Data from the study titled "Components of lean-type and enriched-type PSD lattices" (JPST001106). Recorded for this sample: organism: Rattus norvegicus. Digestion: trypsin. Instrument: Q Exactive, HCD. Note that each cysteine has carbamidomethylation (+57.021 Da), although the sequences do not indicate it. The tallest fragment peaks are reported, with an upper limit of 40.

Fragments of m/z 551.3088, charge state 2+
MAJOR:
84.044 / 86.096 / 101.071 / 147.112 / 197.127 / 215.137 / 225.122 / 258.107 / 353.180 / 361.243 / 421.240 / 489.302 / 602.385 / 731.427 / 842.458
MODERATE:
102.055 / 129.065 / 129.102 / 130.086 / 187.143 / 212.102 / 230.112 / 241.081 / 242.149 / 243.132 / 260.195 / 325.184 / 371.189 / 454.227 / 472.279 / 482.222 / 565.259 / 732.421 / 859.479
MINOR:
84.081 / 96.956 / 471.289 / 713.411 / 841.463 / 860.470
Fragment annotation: 147.112 -> y_1 +K, 260.195 -> y_2 +I, 361.243 -> y_3 +T, 489.302 -> y_4 +Q, 602.385 -> y_5 +L, 731.427 -> y_6 +E, 859.479 -> y_7 +Q, 243.132 -> b_2 +EL, 371.189 -> b_3 +Q, 129.102 -> y_1-H2O, 130.086 -> y_1-NH3, 471.289 -> y_4-H2O, 472.279 -> y_4-NH3, 713.411 -> y_6-H2O, 841.463 -> y_7-H2O, 842.458 -> y_7-NH3, 421.240 -> y_7-H2O++, 225.122 -> b_2-H2O, 353.180 -> b_3-H2O, 482.222 -> b_4-H2O, 102.055 -> a_1, 215.137 -> a_2, 212.102 -> int(QT-H2O), 230.112 -> int(QT), 242.149 -> int(LQ), 258.107 -> int(QE), 84.044 -> imm(E-H2O), 84.081 -> imm(K-NH3), 86.096 -> imm(L/I), 101.071 -> imm(Q)
Best hit: ELQELQTIK
Probability: 50%
Next best: ELQELQTLK (50%)
These differ only by I and L, which have the same mass.